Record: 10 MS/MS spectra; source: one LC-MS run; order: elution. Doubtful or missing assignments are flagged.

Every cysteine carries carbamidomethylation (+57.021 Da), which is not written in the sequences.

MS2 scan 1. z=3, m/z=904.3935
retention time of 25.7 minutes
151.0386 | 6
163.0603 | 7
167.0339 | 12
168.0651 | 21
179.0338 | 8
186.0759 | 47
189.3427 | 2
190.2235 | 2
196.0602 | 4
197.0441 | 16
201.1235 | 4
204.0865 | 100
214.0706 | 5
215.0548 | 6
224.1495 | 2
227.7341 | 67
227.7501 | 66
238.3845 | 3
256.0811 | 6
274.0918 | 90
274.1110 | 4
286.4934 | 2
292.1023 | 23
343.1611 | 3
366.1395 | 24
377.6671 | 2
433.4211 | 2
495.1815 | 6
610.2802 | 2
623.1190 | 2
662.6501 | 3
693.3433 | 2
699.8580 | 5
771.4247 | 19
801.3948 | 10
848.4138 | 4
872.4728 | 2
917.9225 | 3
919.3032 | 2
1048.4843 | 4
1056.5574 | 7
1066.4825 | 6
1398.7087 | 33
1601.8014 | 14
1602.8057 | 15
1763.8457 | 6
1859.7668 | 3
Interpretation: no peptide assigned

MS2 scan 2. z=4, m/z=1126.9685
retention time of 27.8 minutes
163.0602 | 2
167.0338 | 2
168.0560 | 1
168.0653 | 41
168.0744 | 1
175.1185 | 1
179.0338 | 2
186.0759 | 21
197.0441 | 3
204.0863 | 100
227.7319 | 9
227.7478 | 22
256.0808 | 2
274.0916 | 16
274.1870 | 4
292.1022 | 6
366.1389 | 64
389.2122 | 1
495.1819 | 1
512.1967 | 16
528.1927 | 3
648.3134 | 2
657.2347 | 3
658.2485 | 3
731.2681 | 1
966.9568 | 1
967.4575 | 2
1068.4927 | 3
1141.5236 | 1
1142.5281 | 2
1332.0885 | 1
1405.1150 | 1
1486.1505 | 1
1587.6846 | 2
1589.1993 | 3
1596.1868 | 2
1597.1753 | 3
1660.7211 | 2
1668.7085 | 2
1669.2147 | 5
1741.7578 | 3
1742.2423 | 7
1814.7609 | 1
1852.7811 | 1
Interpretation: SPQSNGTSGVEQICVDVR, glycosylated (about 2571 Da of glycan, composition uncertain), taking the precursor as the M+1 isotope peak
Confidence in the match: probable, 90%
Runners-up: none
Fragment ions: HexNAc-2H2O oxonium = 168.0653, y1 = 175.1185, HexNAc-H2O oxonium = 186.0759, HexNAc oxonium = 204.0863, NeuAc-H2O oxonium = 274.0916, y2 = 274.1870, NeuAc oxonium = 292.1022, HexHexNAc oxonium = 366.1389, y3 = 389.2122, HexHexNAcFuc oxonium = 512.1967, Hex2HexNAc oxonium = 528.1927, y5 = 648.3134, HexHexNAcNeuAc oxonium = 657.2347, Y0(2+) = 966.9568, Y0(2+) iso1 = 967.4575, Y1(2+) = 1068.4927, Y1+Fuc(2+) = 1141.5236, Y4(2+) = 1332.0885, b17-17 = 1741.7578

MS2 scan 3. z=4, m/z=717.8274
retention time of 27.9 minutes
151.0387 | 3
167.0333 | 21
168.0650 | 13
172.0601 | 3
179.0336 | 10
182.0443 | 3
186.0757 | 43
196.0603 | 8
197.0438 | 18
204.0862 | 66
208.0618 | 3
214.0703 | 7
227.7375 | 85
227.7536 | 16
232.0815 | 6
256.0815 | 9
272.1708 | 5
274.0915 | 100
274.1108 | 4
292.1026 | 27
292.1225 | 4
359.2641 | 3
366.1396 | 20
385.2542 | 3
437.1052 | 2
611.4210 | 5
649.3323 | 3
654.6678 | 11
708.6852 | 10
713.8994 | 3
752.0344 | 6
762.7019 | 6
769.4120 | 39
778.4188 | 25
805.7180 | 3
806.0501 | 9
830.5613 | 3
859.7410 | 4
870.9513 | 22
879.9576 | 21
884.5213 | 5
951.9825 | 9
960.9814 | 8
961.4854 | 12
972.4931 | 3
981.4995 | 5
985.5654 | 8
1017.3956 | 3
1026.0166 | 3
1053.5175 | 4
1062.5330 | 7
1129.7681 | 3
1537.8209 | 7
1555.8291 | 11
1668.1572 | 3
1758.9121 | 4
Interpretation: EPSEKTTGDIILPR + O-linked sugar of composition HexNAc2Hex2NeuAc2 (+1312.455 Da) (site open)
Confidence in the match: probable, 90%
Runners-up: none
Fragment ions: HexNAc-2H2O oxonium = 168.0650, HexNAc-H2O oxonium = 186.0757, HexNAc oxonium = 204.0862, y2 = 272.1708, NeuAc-H2O oxonium = 274.0915, NeuAc oxonium = 292.1026, HexHexNAc oxonium = 366.1396, y3 = 385.2542, y5 = 611.4210, y13(2+) = 713.8994, Y0(2+) = 778.4188, Y1(2+) = 879.9576, y8 = 884.5213, y9 = 985.5654, Y0 = 1555.8291, Y1 = 1758.9121

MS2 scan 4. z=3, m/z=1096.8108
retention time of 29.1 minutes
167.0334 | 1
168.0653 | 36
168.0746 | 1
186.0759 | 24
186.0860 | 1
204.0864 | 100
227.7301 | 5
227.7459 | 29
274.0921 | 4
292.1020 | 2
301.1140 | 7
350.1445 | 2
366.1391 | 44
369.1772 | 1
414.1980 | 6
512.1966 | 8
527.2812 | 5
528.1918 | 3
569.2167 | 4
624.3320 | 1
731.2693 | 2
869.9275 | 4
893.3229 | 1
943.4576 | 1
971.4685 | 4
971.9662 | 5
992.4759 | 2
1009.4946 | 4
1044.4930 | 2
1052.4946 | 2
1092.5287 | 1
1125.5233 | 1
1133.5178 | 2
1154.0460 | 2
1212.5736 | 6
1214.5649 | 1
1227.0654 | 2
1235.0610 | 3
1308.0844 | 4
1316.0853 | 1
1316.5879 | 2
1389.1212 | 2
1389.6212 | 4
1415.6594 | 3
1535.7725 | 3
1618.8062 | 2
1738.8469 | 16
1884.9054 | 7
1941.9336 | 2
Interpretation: DGQLLPSSNYSNIK with an N-glycan of about 1753 Da, composition not settled
Confidence in the match: probable, 90%
Runners-up: none
Fragment ions: HexNAc-2H2O oxonium = 168.0653, HexNAc-H2O oxonium = 186.0759, int GQ = 186.0860, HexNAc oxonium = 204.0864, b3 = 301.1140, HexHexNAc oxonium = 366.1391, b4 = 414.1980, HexHexNAcFuc oxonium = 512.1966, b5 = 527.2812, Hex2HexNAc oxonium = 528.1918, b6 = 624.3320, Y1(2+) = 869.9275, Y2(2+) = 971.4685, Y2(2+) iso1 = 971.9662, y9-17 = 992.4759, y9 = 1009.4946, Y2+Fuc(2+) = 1044.4930, Y3(2+) = 1052.4946, Y4(2+) = 1133.5178, Y0 = 1535.7725, Y1 = 1738.8469, Y1+Fuc = 1884.9054, Y2 = 1941.9336

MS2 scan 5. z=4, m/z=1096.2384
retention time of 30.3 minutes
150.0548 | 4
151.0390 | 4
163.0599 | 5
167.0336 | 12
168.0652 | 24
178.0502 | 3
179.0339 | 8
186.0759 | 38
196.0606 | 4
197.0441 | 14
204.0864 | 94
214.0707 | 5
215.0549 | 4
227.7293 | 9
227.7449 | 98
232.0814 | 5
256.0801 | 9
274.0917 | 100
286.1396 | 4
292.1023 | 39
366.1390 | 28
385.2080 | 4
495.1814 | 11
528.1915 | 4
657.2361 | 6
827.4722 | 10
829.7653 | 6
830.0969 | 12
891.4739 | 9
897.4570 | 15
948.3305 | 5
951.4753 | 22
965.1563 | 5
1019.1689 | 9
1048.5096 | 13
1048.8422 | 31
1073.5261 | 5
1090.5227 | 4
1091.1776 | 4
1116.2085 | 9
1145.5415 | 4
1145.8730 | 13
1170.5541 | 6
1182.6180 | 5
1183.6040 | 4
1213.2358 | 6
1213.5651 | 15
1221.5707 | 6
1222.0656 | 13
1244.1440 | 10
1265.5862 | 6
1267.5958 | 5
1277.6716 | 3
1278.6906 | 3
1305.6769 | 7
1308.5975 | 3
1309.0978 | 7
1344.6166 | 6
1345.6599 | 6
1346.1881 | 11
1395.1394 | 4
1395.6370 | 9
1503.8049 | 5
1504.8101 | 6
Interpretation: no peptide assigned

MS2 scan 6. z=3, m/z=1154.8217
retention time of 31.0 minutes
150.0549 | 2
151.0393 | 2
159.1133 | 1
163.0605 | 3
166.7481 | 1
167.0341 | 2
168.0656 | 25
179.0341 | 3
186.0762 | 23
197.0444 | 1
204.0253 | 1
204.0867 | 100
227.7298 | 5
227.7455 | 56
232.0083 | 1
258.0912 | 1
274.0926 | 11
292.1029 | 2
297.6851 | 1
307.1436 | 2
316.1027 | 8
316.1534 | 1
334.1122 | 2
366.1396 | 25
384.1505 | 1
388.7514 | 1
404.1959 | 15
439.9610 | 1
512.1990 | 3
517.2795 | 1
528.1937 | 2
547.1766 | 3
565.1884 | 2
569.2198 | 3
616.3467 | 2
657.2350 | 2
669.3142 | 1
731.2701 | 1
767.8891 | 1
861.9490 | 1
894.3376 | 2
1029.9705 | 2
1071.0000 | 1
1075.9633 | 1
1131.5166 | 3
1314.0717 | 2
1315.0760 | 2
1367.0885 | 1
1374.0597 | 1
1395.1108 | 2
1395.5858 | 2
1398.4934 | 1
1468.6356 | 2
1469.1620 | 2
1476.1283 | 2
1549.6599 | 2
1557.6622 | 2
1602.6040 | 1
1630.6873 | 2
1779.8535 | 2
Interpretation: SVEFTSCNDTVVIPCK with an N-glycan of about 1607 Da, composition not settled
Confidence in the match: probable, 90%
Runners-up: none
Fragment ions: a2 = 159.1133, HexNAc-2H2O oxonium = 168.0656, HexNAc-H2O oxonium = 186.0762, HexNAc oxonium = 204.0867, int PC = 258.0912, y2 = 307.1436, b3 = 316.1534, HexHexNAc oxonium = 366.1396, y3 = 404.1959, HexHexNAcFuc oxonium = 512.1990, y4 = 517.2795, Hex2HexNAc oxonium = 528.1937, y5 = 616.3467, Y1(2+) = 1029.9705, Y2(2+) = 1131.5166

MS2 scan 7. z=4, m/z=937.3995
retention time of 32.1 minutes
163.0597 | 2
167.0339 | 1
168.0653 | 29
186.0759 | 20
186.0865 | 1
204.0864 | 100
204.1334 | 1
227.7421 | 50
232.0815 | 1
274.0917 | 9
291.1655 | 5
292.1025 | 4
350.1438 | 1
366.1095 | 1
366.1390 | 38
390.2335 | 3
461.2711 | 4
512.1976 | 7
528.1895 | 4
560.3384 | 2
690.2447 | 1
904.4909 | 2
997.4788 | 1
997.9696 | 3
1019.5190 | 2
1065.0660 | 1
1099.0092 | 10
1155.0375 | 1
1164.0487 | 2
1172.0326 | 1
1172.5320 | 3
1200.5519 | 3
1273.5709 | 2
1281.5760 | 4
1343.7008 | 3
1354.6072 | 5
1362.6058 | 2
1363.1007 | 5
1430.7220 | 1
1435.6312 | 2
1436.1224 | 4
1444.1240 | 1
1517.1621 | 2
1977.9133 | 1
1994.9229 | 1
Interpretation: TNSTCSPNLDACLVAVSGK with an N-glycan of about 1753 Da, composition not settled
Confidence in the match: probable, 90%
Runners-up: none
Fragment ions: HexNAc-2H2O oxonium = 168.0653, HexNAc-H2O oxonium = 186.0759, HexNAc oxonium = 204.0864, y2 = 204.1334, y3 = 291.1655, HexHexNAc oxonium = 366.1390, y4 = 390.2335, y5 = 461.2711, HexHexNAcFuc oxonium = 512.1976, Hex2HexNAc oxonium = 528.1895, y6 = 560.3384, y9 = 904.4909, y10 = 1019.5190, Y1(2+) = 1099.0092, Y1+Fuc(2+) = 1172.0326, Y1+Fuc(2+) iso1 = 1172.5320, Y2(2+) = 1200.5519, Y2+Fuc(2+) = 1273.5709, Y3(2+) = 1281.5760, y13 = 1343.7008, Y4(2+) = 1362.6058, Y4(2+) iso1 = 1363.1007, y14 = 1430.7220

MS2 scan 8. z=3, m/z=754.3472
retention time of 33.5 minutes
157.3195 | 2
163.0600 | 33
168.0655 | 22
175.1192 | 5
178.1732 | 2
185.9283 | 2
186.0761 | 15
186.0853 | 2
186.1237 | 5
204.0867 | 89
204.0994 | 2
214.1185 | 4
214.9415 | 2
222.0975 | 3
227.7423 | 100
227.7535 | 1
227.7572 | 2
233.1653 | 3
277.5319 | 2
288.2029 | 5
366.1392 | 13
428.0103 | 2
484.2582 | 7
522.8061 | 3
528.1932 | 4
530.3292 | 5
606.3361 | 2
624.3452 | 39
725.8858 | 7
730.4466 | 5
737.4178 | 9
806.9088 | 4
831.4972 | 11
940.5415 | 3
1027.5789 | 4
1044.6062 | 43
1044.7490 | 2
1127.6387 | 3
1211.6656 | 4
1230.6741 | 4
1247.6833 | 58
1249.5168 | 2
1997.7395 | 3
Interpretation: N(+1216.42)VTSILELR
Confidence in the match: probable, 90%
Runners-up: none
Monoisotopic mass: 2260.0204 Da
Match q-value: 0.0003
Stretches of unproven order: N1-V2, S4-I5, L6-E7
Fragment ions: HexNAc-2H2O oxonium = 168.0655, y1 = 175.1192, HexNAc-H2O oxonium = 186.0761, a2 = 186.1237, HexNAc oxonium = 204.0867, b2 = 214.1185, y2 = 288.2029, HexHexNAc oxonium = 366.1392, Y2(3+) = 484.2582, Y0(2+) = 522.8061, Hex2HexNAc oxonium = 528.1932, y4 = 530.3292, Y1(2+) = 624.3452, Y2(2+) = 725.8858, y6 = 730.4466, Y3(2+) = 806.9088, y7 = 831.4972, Y0 = 1044.6062, Y1 = 1247.6833

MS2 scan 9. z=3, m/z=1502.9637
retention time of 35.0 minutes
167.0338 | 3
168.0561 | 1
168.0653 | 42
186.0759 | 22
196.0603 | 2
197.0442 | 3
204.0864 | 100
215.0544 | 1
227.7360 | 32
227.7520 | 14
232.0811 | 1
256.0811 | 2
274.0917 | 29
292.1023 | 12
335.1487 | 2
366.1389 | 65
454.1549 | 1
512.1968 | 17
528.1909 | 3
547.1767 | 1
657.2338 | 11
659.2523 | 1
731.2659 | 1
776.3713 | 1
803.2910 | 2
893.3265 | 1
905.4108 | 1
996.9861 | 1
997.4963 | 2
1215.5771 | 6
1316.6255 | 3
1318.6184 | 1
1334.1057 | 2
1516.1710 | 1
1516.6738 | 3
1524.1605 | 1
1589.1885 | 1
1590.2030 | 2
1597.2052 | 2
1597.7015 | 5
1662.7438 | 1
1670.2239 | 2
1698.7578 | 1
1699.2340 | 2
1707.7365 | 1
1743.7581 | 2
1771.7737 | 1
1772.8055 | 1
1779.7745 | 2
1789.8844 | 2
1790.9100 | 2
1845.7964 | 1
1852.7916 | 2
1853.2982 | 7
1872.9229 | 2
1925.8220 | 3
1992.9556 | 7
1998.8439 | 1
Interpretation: FLN(+2715.96)VTPNVEVNVECR with an M+1 precursor
Confidence in the match: probable, 90%
Runners-up: none
Monoisotopic mass: 4504.8454 Da
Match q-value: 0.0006
Stretches of unproven order: F1-V4, P6-V8, V10-E13, C14-R15
Fragment ions: HexNAc-2H2O oxonium = 168.0653, HexNAc-H2O oxonium = 186.0759, HexNAc oxonium = 204.0864, NeuAc-H2O oxonium = 274.0917, NeuAc oxonium = 292.1023, y2 = 335.1487, HexHexNAc oxonium = 366.1389, HexHexNAcFuc oxonium = 512.1968, Hex2HexNAc oxonium = 528.1909, HexHexNAcNeuAc oxonium = 657.2338, y6 = 776.3713, y7 = 905.4108, Y1(2+) = 996.9861, b9-17 = 997.4963, y10 = 1215.5771, y11 = 1316.6255, Y0 = 1789.8844, Y1 = 1992.9556

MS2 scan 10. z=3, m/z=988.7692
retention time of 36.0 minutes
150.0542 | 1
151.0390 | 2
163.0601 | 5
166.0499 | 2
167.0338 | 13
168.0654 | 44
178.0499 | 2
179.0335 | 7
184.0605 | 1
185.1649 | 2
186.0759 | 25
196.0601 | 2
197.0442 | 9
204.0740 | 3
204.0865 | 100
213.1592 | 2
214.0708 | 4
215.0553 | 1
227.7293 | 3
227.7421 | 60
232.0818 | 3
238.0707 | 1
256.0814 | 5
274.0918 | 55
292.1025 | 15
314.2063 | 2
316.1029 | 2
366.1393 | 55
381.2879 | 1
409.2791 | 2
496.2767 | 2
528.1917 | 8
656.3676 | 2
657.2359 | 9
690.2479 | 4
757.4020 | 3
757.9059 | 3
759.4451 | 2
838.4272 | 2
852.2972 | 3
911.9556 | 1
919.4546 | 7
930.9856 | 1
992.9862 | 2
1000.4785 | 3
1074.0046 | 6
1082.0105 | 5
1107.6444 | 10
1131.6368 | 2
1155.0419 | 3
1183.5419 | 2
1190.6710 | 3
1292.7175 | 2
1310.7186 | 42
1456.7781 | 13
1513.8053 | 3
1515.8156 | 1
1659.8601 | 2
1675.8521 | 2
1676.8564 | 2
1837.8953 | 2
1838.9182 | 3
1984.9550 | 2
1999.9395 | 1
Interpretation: VLTLAN(+1856.66)FTTK
Confidence in the match: probable, 90%
Runners-up: none
Monoisotopic mass: 2963.2891 Da
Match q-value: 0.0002
Stretches of unproven order: V1-L2, L4-N6, T8-K10
Fragment ions: HexNAc-2H2O oxonium = 168.0654, a2 = 185.1649, HexNAc-H2O oxonium = 186.0759, HexNAc oxonium = 204.0865, b2 = 213.1592, NeuAc-H2O oxonium = 274.0918, NeuAc oxonium = 292.1025, b3 = 314.2063, HexHexNAc oxonium = 366.1393, b4-18 = 409.2791, y4 = 496.2767, Hex2HexNAc oxonium = 528.1917, HexHexNAcNeuAc oxonium = 657.2359, Y2(2+) = 757.4020, Y2(2+) iso1 = 757.9059, b7 = 759.4451, Y3(2+) = 838.4272, Y4(2+) = 919.4546, Y5(2+) = 1000.4785, Y0 = 1107.6444, Y1 = 1310.7186, Y1+Fuc = 1456.7781, Y2 = 1513.8053, Y2+Fuc = 1659.8601, Y3 = 1675.8521, Y3 iso1 = 1676.8564, Y4 = 1837.8953, Y5 = 1999.9395

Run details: Cleavage enzyme: trypsin. Fragmentation was done with HCD.